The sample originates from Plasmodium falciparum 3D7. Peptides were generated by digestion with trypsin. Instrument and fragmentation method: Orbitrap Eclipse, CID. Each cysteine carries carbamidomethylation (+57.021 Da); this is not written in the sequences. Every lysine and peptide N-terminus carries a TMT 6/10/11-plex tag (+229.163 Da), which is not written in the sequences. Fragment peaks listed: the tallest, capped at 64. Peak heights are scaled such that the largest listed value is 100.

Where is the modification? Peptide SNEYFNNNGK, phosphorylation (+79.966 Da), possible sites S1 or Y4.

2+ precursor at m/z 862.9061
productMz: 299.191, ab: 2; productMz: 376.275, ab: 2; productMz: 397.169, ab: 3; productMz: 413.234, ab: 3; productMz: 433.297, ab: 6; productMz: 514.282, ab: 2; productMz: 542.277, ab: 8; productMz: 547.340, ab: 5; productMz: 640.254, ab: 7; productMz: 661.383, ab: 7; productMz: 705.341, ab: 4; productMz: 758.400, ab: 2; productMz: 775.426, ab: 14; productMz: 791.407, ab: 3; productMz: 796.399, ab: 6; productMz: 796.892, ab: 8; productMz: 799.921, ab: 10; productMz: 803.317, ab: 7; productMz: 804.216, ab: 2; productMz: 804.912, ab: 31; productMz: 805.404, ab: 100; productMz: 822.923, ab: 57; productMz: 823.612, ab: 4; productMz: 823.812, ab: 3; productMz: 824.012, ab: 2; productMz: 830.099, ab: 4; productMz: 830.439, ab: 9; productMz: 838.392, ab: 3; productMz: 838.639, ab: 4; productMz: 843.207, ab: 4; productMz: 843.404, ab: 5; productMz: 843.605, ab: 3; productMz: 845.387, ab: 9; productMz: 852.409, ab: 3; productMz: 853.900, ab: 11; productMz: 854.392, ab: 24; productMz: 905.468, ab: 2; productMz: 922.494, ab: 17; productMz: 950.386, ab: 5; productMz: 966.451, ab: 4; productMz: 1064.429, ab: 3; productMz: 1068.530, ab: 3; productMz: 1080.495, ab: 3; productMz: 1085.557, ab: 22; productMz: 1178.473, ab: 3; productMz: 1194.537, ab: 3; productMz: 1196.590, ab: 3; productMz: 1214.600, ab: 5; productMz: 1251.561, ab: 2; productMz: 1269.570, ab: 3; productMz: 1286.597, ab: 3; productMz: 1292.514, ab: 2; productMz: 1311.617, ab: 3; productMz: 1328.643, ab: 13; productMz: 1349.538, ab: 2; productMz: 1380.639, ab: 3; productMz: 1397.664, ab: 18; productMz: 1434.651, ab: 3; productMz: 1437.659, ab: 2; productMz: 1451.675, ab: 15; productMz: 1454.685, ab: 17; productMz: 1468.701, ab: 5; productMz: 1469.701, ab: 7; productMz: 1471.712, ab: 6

The ions b3+ at 640.254, y7+ at 1085.557 and y9+ at 1328.643 fit S1 and not Y4. S(ph)NEYFNNNGK, with S1 as the site.

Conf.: 0.99
Marked peaks: 376.275 = y1+; 397.169 = b1+; 413.234 = b2-H3PO4+; 433.297 = y2+; 542.277 = b3-H3PO4+; 547.340 = y3+; 640.254 = b3+; 661.383 = y4+; 705.341 = b4-H3PO4+; 758.400 = y5-NH3+; 775.426 = y5+; 803.317 = b4+; 852.409 = b5-H3PO4+; 853.900 = precursor-H2O++; 854.392 = precursor-NH3++; 905.468 = y6-NH3+; 922.494 = y6+; 950.386 = b5+; 966.451 = b6-H3PO4+; 1064.429 = b6+; 1068.530 = y7-NH3+; 1080.495 = b7-H3PO4+; 1085.557 = y7+; 1178.473 = b7+; 1194.537 = b8-H3PO4+; 1196.590 = y8-H2O+; 1214.600 = y8+; 1251.561 = b9-H3PO4+; 1292.514 = b8+; 1311.617 = y9-NH3+; 1328.643 = y9+; 1349.538 = b9+